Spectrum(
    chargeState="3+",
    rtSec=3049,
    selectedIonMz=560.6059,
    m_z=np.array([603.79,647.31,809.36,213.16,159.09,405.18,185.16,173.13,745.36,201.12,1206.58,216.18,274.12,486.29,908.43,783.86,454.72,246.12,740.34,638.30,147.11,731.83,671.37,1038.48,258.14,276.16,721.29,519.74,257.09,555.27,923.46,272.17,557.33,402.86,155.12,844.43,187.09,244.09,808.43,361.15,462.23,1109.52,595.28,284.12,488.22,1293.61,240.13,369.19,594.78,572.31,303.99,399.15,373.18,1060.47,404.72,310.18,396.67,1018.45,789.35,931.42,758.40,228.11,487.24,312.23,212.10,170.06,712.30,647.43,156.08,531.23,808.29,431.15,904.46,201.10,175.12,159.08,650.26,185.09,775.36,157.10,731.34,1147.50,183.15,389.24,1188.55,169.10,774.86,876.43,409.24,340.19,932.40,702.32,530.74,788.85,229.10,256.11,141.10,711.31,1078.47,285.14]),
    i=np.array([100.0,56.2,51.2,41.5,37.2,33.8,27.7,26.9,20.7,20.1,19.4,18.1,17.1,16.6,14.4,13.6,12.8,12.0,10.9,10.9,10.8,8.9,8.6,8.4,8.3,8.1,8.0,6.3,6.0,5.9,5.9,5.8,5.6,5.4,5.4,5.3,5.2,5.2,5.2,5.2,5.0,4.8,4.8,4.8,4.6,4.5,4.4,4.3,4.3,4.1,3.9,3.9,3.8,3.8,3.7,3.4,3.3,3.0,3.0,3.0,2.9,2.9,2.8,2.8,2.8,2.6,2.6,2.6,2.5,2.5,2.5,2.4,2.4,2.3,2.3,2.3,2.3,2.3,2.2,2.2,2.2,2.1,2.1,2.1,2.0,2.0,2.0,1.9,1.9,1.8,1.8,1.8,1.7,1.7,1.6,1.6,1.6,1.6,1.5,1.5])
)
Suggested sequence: LSWSPADDHNAPIEK
Confidence: firm, 99%
Modifications: none | Molecular formula: C74H110N20O25 | Bond coverage: 14 of 14 | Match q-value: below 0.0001 | Observed mass: 1678.796 Da | Residues the ladder does not order: none
Interpreted peaks: y1+ = 147.11 | y2+ = 276.16 | y3+ = 389.24 | y4+ = 486.29 | y5+ = 557.33 | y6+ = 671.37 | y7+ = 808.43 | y7++ = 404.72 | y8+ = 923.46 | y8++ = 462.23 | y9+ = 1038.48 | y9++ = 519.74 | y10+ = 1109.52 | y10++ = 555.27 | y11+ = 1206.58 | y11++ = 603.79 | y12+ = 1293.61 | y12++ = 647.31 | y13++ = 740.34 | y14++ = 783.86 | b2+ = 201.12 | y2-H2O+ = 258.14 | y11-H2O++ = 594.78 | y11-NH3++ = 595.28 | y12-H2O++ = 638.30 | y13-H2O++ = 731.34 | y13-NH3++ = 731.83 | y14-H2O++ = 774.86 | b3-H2O+ = 369.19 | a2+ = 173.13 | int(PA-CO) = 141.10 | int(SP-CO) = 157.10 | int(PA) = 169.10 | int(SP) = 185.09 | int(SW-CO) = 246.12 | int(SW-H2O) = 256.11 | int(SW) = 274.12 | int(PAD) = 284.12 | int(PIE) = 340.19 | int(SWS) = 361.15 | int(PADD) = 399.15 | int(PADDHN) = 650.26 | immonium W = 159.09 | y14-H2O++ iso1 = 775.36

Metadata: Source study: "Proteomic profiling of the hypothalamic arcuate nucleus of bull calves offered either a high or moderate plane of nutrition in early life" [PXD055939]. Taxon: Bos taurus. Sample details: material: hypothalamic arcuate nucleus. The peptides come from proteins digested with trypsin. Spectra were recorded on Q Exactive HF using HCD fragmentation.